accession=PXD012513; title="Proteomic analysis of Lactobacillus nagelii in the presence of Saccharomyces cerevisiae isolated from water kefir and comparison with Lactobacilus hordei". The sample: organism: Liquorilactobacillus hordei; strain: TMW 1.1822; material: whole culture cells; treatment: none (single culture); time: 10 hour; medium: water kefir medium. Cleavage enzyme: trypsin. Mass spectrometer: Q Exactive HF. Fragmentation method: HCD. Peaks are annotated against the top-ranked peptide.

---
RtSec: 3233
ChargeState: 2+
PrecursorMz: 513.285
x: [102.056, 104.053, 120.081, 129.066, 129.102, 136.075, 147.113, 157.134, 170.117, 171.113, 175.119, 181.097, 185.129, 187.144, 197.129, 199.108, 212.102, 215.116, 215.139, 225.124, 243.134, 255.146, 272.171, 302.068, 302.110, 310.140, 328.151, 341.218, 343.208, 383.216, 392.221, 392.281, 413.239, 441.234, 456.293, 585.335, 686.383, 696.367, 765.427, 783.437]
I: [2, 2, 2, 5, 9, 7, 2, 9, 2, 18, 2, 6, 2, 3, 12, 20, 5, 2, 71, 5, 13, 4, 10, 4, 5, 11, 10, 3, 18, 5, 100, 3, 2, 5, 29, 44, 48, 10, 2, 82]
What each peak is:
- y1 +R, 175.119
- y2 +P, 272.171
- y3 +A, 343.208
- y4 +I, 456.293
- y5 +E, 585.335
- y6 +T, 686.383
- y7 +P, 783.437
- y7^2, 392.221
- b2 +EI, 243.134
- b4 +PT, 441.234
- y2-NH3, 255.146
- y7-H2O, 765.427
- y7-H2O^2, 383.216
- b2-H2O, 225.124
- a1, 102.056
- a2, 215.139
- a4, 413.239
- internal IA-CO, 157.134
- internal PT-CO, 171.113
- internal PT-H2O, 181.097
- internal IA, 185.129
- internal PT, 199.108
- internal PTE-H2O, 310.140
- internal PTE, 328.151
Best hit: EIPTEIAPR
Reliability: secure
Modified residues: none; Elemental formula: C45H76N12O15; Taxon: Liquorilactobacillus hordei; Observed mass: 1024.555 Da